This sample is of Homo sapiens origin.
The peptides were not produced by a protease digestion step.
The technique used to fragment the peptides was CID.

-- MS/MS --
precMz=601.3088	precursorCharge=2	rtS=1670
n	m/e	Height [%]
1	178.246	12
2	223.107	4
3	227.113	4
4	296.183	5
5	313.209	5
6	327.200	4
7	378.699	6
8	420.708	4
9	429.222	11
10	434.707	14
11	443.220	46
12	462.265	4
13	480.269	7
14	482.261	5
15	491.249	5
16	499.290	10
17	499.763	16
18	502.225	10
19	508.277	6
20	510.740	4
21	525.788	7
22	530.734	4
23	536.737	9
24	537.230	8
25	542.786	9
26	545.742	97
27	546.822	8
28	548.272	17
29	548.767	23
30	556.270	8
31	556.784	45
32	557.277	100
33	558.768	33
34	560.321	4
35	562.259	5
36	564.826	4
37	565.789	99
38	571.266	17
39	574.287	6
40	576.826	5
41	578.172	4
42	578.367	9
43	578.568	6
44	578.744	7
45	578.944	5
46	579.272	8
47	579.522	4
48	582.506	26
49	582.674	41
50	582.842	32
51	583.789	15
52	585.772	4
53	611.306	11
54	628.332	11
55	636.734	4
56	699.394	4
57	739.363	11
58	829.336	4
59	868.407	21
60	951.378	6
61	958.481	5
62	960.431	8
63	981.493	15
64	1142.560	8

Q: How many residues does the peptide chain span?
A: Peptide length = 9 residues.

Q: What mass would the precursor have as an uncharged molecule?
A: With 1.00728 as the proton mass, (m/z − 1.00728) × 2 = 1200.603 Da.

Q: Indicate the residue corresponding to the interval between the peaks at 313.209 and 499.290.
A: For a gap of 186.081, the match is tryptophan (W), with residue mass 186.079.

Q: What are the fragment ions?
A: 574.287: y5; 313.209: b2 +RR; 499.290: b3 +W; 628.332: b4 +E; 378.699: b5²⁺ +Q; 443.220: b6²⁺ +E; 499.763: b7²⁺ +L; 556.784: b8²⁺ +N; 556.270: y5-H2O; 296.183: b2-NH3; 482.261: b3-NH3; 611.306: b4-NH3; 739.363: b5-NH3; 868.407: b6-NH3; 434.707: b6-NH3²⁺; 981.493: b7-NH3; 491.249: b7-NH3²⁺; 548.272: b8-NH3²⁺

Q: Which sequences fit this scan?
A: RRWEQELNA
P(correct): 99%

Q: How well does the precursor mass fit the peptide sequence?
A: Theoretical m/z 601.3073; mass error +2.6 ppm.

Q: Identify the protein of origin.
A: Histone-lysine N-methyltransferase SUV39H1 (SUV39H1, O43463), residues 129 to 137.

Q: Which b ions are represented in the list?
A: b2, b3, b4, b5, b6, b7 and b8.